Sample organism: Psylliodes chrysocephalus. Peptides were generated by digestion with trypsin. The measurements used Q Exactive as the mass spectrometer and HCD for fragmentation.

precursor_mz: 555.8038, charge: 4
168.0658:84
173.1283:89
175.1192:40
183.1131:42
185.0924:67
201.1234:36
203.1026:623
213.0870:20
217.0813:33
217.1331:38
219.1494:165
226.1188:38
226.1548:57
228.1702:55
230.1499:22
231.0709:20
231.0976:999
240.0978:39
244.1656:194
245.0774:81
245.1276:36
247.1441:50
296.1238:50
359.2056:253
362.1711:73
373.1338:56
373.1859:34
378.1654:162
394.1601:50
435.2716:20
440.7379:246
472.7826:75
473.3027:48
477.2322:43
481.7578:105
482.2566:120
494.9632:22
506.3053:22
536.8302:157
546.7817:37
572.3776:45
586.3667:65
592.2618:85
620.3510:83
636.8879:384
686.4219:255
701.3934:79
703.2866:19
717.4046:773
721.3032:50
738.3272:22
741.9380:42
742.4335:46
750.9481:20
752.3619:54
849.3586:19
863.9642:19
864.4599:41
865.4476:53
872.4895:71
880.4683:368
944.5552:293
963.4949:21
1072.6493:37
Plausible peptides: {"TEFVDEQVTVKPQFVTKPK": "almost certain, 99%"}
Molecular formula: C102H162N24O31 | Precursor error: +1.0 ppm | Backbone bonds with an ion: 12 of 18 | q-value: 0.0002 | Source protein: Titin (PSYICH_LOCUS13344, A0A9P0D1M7) | Protein positions: 1393-1411 | Protein's organism: Psylliodes chrysocephalus
Ions assigned:
231.10 → b2
203.10 → a2
636.89 → y11^2
944.56 → y8
686.42 → y12^2
244.17 → y2
219.15 → int(FV-CO)
378.17 → b3
536.83 → y9^2
173.13 → int(VT-CO)
592.26 → b5
245.08 → int(DE)
701.39 → int(PQFVTK)
472.78 → y8^2
362.17 → int(FVD)
872.49 → y15^2
586.37 → y10^2
226.15 → y2-H2O
373.13 → int(DEQ)
228.17 → int(VK)
865.45 → b15-H2O^2
247.14 → int(FV)
721.30 → b6
742.43 → y13-NH3^2 iso1
572.38 → y5
477.23 → b4
741.94 → y13-NH3^2
183.11 → int(VT-H2O)
226.12 → int(PQ)
1072.65 → y9
201.12 → int(VT)
373.19 → int(PQF)
217.08 → int(DE-CO)
230.15 → int(TK)
213.09 → b2-H2O
863.96 → y15-NH3^2
849.36 → b7
703.29 → b6-H2O